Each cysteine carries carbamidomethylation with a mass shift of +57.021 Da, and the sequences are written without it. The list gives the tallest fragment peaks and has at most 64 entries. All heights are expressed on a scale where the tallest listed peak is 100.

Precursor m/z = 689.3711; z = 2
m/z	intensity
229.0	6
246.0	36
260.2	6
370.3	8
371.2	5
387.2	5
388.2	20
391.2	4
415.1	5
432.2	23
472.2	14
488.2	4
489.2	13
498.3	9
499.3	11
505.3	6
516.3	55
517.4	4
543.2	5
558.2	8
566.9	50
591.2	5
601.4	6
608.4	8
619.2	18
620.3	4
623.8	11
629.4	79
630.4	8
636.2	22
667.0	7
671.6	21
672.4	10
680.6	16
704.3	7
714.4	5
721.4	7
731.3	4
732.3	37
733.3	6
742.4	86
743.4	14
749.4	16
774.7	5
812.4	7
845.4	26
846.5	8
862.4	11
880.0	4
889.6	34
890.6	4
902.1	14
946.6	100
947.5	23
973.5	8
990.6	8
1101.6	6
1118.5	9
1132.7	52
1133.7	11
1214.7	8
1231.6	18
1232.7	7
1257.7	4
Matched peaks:
260.2	y2+
388.2	y3+
516.3	y4+
629.4	y5+
742.4	y6+
889.6	y7+
946.6	y8+
1132.7	y9+
566.9	y9++
623.8	y10++
246.0	b2+
432.2	b3+
489.2	b4+
636.2	b5+
749.4	b6+
862.4	b7+
990.6	b8+
1118.5	b9+
1231.6	b10+
370.3	y3-H2O+
498.3	y4-H2O+
499.3	y4-NH3+
229.0	b2-NH3+
415.1	b3-NH3+
472.2	b4-NH3+
619.2	b5-NH3+
731.3	b6-H2O+
732.3	b6-NH3+
845.4	b7-NH3+
973.5	b8-NH3+
1101.6	b9-NH3+
1214.7	b10-NH3+
721.4	a6+
680.6	precursor-H2O++
517.4	y4+ 13C
620.3	b5-NH3+ 13C
630.4	y5+ 13C
733.3	b6-NH3+ 13C
743.4	y6+ 13C
846.5	b7-NH3+ 13C
890.6	y7+ 13C
947.5	y8+ 13C
1133.7	y9+ 13C
1232.7	b10+ 13C
Candidate: MNWGFILQQLK (confident)
Modifications: none; Elemental formula: C65H100N16O15S; Calculated mass: 1376.7275 Da; Backbone bonds with an ion: 10 of 10; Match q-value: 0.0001; Neutral mass: 1376.728 Da; Residues the ladder does not order: none

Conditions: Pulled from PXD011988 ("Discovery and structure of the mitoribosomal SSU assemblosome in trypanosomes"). The sample derives from Trypanosoma brucei brucei TREU927. The sample: strain: TREU927; material: affinity-purified mitoribosomal small subunit assembly intermediate. Protein cleavage by trypsin. Source instrument: LTQ Orbitrap Elite. The fragment scans are low resolution (about ±0.5 m/z).